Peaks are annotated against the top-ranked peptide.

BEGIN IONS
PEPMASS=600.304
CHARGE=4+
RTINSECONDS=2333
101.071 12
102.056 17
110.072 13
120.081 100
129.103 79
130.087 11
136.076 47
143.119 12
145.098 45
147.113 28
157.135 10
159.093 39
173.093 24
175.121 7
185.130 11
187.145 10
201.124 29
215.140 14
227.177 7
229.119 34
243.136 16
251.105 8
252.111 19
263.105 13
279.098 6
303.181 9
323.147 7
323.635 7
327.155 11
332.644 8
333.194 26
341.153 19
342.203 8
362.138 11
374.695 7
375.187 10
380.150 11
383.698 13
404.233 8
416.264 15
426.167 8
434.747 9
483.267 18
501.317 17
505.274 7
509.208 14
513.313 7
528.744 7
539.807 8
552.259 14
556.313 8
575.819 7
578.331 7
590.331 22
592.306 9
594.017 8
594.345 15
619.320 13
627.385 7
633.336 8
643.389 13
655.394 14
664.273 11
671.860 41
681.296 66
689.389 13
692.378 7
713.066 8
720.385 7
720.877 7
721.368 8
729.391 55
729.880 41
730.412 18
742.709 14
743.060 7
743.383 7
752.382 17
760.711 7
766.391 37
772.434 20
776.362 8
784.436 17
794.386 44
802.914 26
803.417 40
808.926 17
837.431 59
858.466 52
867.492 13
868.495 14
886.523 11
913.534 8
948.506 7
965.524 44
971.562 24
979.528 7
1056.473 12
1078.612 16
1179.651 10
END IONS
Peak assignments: y1+ at 147.113, y2+ at 333.194, y3+ at 404.233, y4+ at 505.274, y5+ at 619.320, y6+ at 766.391, y6++ at 383.698, y7+ at 837.431, y8+ at 965.524, y8++ at 483.267, y9+ at 1078.612, y9++ at 539.807, y10+ at 1179.651, y10++ at 590.331, y11++ at 671.860, y13++ at 802.914, y18+++ at 742.709, b2+ at 173.093, b5+ at 552.259, b6+ at 681.296, b6++ at 341.153, b7+ at 794.386, b9+ at 1056.473, b9++ at 528.744, y1-H2O+ at 129.103, y1-NH3+ at 130.087, y6-H2O++ at 374.695, y6-NH3++ at 375.187, y8-NH3+ at 948.506, b6-NH3+ at 664.273, b6-NH3++ at 332.644, b7-H2O+ at 776.362, a2+ at 145.098, TI-CO internal at 187.145, TI internal at 215.140, EL internal at 243.136, DY-CO internal at 251.105, NH internal at 252.111, FD internal at 263.105, DY internal at 279.098, ANH internal at 323.147, DYT-H2O internal at 362.138, DYT internal at 380.150, FDY internal at 426.167, imm(Q) at 101.071, imm(E) at 102.056, imm(H) at 110.072, imm(F) at 120.081, imm(Y) at 136.076, imm(W) at 159.093, y13++ 13C at 803.417
Best candidate: TANHQELFDYTIKAFNTAWK
Confidence: confident, 99%
Elemental formula: C111H160N28O32
Theoretical neutral mass: 2397.1753 Da
Explained intensity: 63%
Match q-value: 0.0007
Observed mass: 2397.187 Da
Order not shown by the fragments: T1-A2, N3-Q5, F8-D9

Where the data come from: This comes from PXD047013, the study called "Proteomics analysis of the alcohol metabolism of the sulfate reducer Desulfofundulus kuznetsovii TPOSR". The sample originates from Desulfofundulus sp. TPOSR. Recorded for this sample: strain: TPOSR (DSM 110707); genome: GCF_011393055.1; material: cells; treatment: lactate (20 mM) as electron donor; time: mid-exponential phase. The proteins were cleaved with trypsin. Measured on Orbitrap Exploris 480 (HCD).